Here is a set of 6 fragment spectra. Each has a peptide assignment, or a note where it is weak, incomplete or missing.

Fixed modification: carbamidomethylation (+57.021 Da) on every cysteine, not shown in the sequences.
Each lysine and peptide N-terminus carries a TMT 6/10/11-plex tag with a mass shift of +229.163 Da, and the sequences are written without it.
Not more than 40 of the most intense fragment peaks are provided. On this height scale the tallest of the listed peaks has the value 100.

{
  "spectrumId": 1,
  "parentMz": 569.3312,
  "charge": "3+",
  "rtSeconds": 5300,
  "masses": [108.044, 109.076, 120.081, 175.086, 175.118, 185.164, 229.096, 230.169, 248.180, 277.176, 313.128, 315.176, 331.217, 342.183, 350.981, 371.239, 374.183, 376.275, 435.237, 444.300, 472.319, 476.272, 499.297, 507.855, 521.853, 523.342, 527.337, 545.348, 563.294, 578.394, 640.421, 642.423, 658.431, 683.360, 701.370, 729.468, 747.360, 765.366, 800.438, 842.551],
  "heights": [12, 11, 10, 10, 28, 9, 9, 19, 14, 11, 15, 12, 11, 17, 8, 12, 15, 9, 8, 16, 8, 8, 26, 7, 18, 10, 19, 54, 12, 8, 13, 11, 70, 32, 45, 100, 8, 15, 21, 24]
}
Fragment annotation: 175.118: y(1), 765.366: y(5), 331.217: b(1), 444.300: b(2), 545.348: b(3), 658.431: b(4), 729.468: b(5), 842.551: b(6), 527.337: b(3)-H2O, 640.421: b(4)-H2O, 230.169: cleaved tag
Interpretation: TLTLALVWQLM(diox)R, 60%; or TLTLALVW(diox)QLMR, 25%

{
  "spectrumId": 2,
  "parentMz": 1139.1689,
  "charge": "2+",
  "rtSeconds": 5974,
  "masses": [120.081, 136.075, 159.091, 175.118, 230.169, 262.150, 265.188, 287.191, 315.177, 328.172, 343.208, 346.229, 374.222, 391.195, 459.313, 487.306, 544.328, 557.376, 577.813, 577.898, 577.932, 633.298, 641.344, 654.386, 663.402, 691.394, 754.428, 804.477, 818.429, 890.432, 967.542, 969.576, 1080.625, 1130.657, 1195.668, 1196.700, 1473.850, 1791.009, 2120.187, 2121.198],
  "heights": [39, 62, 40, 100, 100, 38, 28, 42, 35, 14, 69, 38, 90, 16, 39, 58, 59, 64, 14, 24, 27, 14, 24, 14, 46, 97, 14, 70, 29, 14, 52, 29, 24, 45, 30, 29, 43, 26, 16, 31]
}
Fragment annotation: 175.118: y(1), 557.376: y(5), 969.576: y(9), 1196.700: y(11), 287.191: b(1), 374.222: b(2), 487.306: b(3), 544.328: b(4), 691.394: b(5), 804.477: b(6), 967.542: b(7), 1080.625: b(8), 654.386: y(6)-NH3, 346.229: a(2), 459.313: a(3), 663.402: a(5), 391.195: internal YLN, 120.081: F immonium, 136.075: Y immonium, 230.169: cleaved tag
Interpretation: GSIGFLYLNIGLQNGVLLR as its M+1 isotope, 60%; or GSIGFLYLN(deam)IGLQNGVLLR, 30%; or GSIGFLYLNIGLQN(deam)GVLLR, 5%
From protein: Splicing factor 3B subunit 3 (Sf3b3, Q921M3)

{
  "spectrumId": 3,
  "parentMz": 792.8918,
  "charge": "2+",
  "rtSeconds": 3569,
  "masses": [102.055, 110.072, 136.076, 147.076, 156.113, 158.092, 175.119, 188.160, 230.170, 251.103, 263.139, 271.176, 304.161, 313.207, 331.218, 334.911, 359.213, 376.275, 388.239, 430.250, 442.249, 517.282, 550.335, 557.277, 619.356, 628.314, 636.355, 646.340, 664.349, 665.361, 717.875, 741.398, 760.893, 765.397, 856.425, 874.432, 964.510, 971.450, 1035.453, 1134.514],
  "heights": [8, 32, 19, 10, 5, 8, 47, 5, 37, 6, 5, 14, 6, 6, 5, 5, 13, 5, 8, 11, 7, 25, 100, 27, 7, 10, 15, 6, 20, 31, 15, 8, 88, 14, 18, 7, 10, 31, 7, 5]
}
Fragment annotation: 175.119: y(1), 550.335: y(4), 665.361: y(5), 964.510: y(8), 1035.453: b(7), 158.092: y(1)-NH3, 271.176: y(2)-NH3, 442.249: b(2)-CH4SO, 557.277: b(3)-CH4SO, 628.314: b(4)-CH4SO, 741.398: b(5)-CH4SO, 856.425: b(6)-CH4SO, 971.450: b(7)-CH4SO, 1134.514: b(8)-CH4SO, 760.893: precursor-CH4SO(2+), 102.055: E immonium, 136.076: Y immonium, 230.170: cleaved tag
Interpretation: M(ox)EDALDN(deam)YVIR, 50%

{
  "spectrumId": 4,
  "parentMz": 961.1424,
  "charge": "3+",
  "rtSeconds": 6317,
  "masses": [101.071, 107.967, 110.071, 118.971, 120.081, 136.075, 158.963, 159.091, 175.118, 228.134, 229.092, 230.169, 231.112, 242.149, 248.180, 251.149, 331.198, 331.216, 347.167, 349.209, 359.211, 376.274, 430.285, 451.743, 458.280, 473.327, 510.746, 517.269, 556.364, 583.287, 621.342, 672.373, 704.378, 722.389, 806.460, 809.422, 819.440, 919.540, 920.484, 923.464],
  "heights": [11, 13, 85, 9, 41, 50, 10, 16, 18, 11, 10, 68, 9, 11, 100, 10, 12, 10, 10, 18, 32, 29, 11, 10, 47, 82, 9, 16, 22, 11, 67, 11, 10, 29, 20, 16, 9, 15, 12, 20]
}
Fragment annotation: 175.118: y(1), 347.167: y(3), 517.269: y(5), 672.373: b(4), 819.440: b(5), 920.484: b(6), 120.081: F immonium, 136.075: Y immonium, 230.169: cleaved tag
Interpretation: AIEEFTLSCAGYCVASYVLGIGDR as its M+1 isotope, 65%

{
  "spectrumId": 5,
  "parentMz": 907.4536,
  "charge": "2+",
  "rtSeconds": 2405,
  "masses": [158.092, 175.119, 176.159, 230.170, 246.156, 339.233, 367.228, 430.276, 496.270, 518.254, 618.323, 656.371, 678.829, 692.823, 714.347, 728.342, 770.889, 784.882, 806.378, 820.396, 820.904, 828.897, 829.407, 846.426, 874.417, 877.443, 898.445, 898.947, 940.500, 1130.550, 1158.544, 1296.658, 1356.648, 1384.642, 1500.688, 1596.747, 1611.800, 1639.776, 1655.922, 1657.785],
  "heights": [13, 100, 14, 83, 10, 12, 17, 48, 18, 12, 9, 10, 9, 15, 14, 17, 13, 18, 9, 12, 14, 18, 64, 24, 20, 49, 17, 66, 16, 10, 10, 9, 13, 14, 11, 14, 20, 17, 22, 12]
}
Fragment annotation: 175.119: y(1), 246.156: y(2), 430.276: y(4), 656.371: y(6), 940.500: y(8), 367.228: b(1), 496.270: b(2), 874.417: b(5), 1158.544: b(7), 1384.642: b(9), 692.823: b(9)(2+), 728.342: b(10)(2+), 784.882: b(11)(2+), 820.396: b(12)(2+), 158.092: y(1)-NH3, 339.233: a(1), 846.426: a(5), 1130.550: a(7), 1356.648: a(9), 898.445: precursor-H2O(2+), 898.947: precursor-NH3(2+), 230.170: cleaved tag, 820.904: b(12)(2+)+i
Interpretation: HEVQEHFPEALAR and a sodium ion in place of a proton (+21.982 Da), position not fixed by the fragments, 90%

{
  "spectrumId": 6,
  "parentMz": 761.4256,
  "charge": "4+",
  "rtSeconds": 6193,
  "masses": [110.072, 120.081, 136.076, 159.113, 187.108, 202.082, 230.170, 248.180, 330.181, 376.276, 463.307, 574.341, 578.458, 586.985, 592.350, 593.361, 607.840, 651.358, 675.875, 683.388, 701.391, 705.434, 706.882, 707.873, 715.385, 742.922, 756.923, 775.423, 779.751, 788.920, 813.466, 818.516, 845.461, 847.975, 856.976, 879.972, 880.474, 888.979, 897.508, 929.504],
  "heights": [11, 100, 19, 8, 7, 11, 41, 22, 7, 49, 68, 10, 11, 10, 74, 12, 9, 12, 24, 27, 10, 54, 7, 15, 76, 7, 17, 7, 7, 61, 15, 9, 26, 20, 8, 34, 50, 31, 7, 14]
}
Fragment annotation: 376.276: y(1), 463.307: y(2), 592.350: y(3), 705.434: y(4), 818.516: y(5), 607.840: b(8)(2+), 651.358: b(9)(2+), 715.385: b(10)(2+), 788.920: b(11)(2+), 845.461: b(12)(2+), 888.979: b(13)(2+), 574.341: y(3)-H2O, 879.972: b(13)-H2O(2+), 880.474: b(13)-NH3(2+), 929.504: b(14)-H2O(2+), 756.923: precursor-NH3(4+), 159.113: internal SV-CO, 187.108: internal SV, 202.082: internal SN, 120.081: F immonium, 230.170: cleaved tag
Interpretation: ELRPQLM(ox)TSQFISVFSNLLESK as its M+1 isotope, 95%
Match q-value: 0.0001 | From protein: Protein zer-1 homolog (Zer1, Q80ZJ6)

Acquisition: Organism(s): Mus musculus. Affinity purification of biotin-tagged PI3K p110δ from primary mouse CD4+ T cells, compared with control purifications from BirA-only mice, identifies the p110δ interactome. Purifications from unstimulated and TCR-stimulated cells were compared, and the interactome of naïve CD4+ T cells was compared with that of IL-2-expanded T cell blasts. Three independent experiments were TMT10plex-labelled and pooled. Sample conditions: material: CD4+ T cell blasts; extract: streptavidin affinity purification; mixed: p110δ-AviTag vs control pull-down, unstimulated vs TCR-stimulated. The peptides come from proteins digested with trypsin. Spectra were acquired by HCD fragmentation; the instrument was Q Exactive Plus.